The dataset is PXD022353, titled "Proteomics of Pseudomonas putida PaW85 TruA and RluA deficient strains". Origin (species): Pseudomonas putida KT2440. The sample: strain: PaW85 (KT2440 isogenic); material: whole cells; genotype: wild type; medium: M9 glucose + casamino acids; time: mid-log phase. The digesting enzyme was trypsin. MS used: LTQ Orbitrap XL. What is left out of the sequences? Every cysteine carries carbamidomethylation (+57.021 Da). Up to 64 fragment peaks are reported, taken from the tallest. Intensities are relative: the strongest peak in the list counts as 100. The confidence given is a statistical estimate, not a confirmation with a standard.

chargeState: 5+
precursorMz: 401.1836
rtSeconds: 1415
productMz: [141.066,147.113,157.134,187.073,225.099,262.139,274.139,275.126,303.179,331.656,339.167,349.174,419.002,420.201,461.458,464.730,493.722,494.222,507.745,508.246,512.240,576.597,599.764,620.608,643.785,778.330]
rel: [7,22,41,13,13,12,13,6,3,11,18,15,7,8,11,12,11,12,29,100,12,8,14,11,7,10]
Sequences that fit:
- AADGKHHSPDHAHEYSDK (0.90)
Modified residues: none
Calculated monoisotopic mass: 2000.8725 Da
Precursor error: +4.5 ppm
Backbone bonds with an ion: 8 of 17
Stretches of unproven order: D3-S8, P9-D10, H11-A12, H13-E14
Assignments: 147.11 (y1) | 349.17 (y3) | 599.76 (y10²⁺) | 262.14 (y2) | 494.22 (y4-H2O) | 512.24 (y4) | 493.72 (y8²⁺) | 620.61 (y16³⁺) | 778.33 (y6)